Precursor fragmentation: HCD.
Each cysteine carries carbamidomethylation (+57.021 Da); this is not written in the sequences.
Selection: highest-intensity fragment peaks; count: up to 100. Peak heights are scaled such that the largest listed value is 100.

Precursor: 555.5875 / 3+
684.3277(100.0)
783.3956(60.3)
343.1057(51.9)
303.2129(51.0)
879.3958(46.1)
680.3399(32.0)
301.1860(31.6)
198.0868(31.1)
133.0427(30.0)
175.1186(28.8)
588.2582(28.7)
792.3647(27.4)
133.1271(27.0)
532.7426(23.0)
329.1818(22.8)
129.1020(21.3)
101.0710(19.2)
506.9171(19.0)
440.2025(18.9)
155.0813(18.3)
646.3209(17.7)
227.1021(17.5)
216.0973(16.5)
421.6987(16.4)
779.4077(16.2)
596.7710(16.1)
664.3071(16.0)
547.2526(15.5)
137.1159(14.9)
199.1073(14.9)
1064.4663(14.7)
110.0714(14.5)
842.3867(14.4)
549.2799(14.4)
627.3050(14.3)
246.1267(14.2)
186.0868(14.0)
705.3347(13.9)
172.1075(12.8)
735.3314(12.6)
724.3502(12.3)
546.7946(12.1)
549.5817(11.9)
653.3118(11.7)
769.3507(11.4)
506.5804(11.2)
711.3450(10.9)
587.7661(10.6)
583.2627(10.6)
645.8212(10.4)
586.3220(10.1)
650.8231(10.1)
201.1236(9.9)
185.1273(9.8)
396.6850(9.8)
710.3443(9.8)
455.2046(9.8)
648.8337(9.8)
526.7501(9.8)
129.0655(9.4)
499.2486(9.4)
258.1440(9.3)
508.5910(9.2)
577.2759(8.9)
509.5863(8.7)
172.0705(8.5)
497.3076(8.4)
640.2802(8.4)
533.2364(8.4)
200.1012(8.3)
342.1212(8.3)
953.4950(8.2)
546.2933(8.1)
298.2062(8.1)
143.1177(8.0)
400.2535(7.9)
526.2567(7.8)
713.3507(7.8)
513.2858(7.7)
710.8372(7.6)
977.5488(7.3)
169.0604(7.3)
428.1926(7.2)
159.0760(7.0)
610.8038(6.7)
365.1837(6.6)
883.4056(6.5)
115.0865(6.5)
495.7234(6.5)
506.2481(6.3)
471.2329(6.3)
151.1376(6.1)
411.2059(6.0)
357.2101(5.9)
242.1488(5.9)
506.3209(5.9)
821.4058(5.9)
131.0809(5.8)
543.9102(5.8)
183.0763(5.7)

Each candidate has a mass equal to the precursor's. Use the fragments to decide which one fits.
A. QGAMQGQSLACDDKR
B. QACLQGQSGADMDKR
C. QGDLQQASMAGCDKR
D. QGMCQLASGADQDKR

B

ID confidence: almost certain, 99%
Peaks accounted for:
101.0710 → a1
133.0427 → immonium C(cam)
172.1075 → a2
175.1186 → y1
183.0763 → b2-NH3
198.0868 → int SGA-H2O
200.1012 → b2
216.0973 → int SGA
303.2129 → y2
342.1212 → b3-H2O
343.1057 → b3-NH3
396.6850 → y7++
440.2025 → y8++
455.2046 → b4-H2O
532.7426 → y10++
549.2799 → y4
549.5817 → precursor-H2O+++
583.2627 → b5-H2O
587.7661 → y11-H2O++
588.2582 → y11-NH3++
596.7710 → y11++
640.2802 → b6-H2O
653.3118 → y12++
664.3071 → y5
792.3647 → y7
879.3958 → y8
1064.4663 → y10